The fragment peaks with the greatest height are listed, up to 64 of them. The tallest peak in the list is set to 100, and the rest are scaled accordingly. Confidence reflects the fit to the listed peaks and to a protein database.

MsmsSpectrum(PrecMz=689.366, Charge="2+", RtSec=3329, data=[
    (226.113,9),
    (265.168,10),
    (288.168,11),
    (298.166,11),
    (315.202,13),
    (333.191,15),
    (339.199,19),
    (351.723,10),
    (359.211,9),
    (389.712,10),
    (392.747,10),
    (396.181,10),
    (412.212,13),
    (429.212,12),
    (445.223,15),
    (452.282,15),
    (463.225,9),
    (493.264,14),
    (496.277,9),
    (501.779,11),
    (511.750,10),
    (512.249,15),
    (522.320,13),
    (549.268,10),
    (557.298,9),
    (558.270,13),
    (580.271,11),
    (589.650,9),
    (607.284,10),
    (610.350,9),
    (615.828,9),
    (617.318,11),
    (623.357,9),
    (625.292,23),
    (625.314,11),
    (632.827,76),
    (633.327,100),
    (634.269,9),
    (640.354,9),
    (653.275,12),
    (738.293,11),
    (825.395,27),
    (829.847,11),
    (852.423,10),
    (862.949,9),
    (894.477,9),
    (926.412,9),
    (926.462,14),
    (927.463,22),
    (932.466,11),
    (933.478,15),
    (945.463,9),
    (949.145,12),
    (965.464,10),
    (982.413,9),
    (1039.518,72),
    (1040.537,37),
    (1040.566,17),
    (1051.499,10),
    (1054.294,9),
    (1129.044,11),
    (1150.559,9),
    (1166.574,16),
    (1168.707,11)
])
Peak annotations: y2 = 333.191, y4 = 625.292, y7 = 926.462, y10^2+ = 632.827, b3 = 339.199, b4 = 452.282, b6 = 640.354, y4-18 = 607.284, y9-17 = 1150.559, y10^2+ isotope = 633.327
Top hit: IPQITSIYEWK
How sure: very high
Mods: none; Chemical formula: C66H100N14O18; Explained intensity: 29%; Bonds covered: 6 of 10; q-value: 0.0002; Peptide ends: one end was not made by the enzyme; Stretches of unproven order: P2-Q3, T5-S6, Y8-E9, W10-K11

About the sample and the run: Sample conditions: organism: Macaca fascicularis; material: sperm. The proteins had been digested by trypsin. What were the spectra measured on? timsTOF Pro.